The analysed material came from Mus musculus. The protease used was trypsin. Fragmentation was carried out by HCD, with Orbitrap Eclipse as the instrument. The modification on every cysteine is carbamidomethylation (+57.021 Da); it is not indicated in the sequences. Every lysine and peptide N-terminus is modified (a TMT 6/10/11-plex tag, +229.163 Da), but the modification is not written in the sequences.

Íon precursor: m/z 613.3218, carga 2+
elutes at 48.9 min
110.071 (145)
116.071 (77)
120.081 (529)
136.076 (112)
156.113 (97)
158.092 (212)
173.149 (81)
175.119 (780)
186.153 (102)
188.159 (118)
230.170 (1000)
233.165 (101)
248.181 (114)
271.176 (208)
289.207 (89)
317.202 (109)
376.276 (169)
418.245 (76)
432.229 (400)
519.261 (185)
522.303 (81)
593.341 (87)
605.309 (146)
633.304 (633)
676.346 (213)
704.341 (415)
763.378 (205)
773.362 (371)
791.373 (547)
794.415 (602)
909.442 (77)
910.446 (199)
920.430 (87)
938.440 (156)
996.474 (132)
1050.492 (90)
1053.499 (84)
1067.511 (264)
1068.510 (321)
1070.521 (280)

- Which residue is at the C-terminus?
  R (arginine).

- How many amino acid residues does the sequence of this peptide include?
  Number of residues: 9.

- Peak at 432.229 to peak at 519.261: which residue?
  Observed difference: 87.032. Matching residue: serine (S). Residue mass: 87.032.

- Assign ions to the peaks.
  tag ion = 230.170, y1 = 175.119, b4 = 633.304, y7 = 794.415, b6 = 791.373, immonium F = 120.081, b5 = 704.341, b2 = 432.229, b6-H2O = 773.362, a5 = 676.346, y1-NH3 = 158.092, y2-NH3 = 271.176, a6 = 763.378, a7 = 910.446, b3 = 519.261, b7 = 938.440, a4 = 605.309, b1 = 317.202, a1 = 289.207, y5 = 593.341, b7-H2O = 920.430, y4 = 522.303, y8 = 909.442, y3-NH3 = 418.245

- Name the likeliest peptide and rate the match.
  * SDSNASFLR, probability 0.99